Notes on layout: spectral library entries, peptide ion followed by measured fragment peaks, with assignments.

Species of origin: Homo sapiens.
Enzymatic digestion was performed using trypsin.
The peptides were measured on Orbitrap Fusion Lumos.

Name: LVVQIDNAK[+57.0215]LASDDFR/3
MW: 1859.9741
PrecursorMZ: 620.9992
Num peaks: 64
120.081 23 imm. F
129.102 11
141.102 14
147.113 17
155.082 10
159.092 21
169.097 16
171.113 16
185.165 65 a2
199.108 18
213.033 18
213.160 50 b2
220.075 18
226.082 20
226.119 12
228.134 25
238.119 13
244.093 25
248.070 69
256.129 16
262.140 16
307.634 11
317.091 75
322.187 44 y2
335.102 41
336.144 14
388.165 14
406.175 10
409.208 12
416.160 68
424.219 21
434.171 24
496.240 28
507.257 14
525.268 10
578.261 21
587.266 28
606.772 19
608.304 12
639.275 16 y5
653.274 12
654.813 17 y11(2+)
656.271 54
671.282 35
689.293 52
696.817 30
705.822 49
710.310 27 y6
711.361 37 y12(2+)
714.827 36
766.873 27 y13-NH3(2+)
775.385 22 y13(2+)
803.340 91
823.394 31 y7
824.919 45 y14(2+)
904.387 83
969.412 10
1005.435 100
1008.513 12 y8
1076.472 41
1155.516 10
1173.525 18
1212.535 16
1230.546 18
Certainty: 90%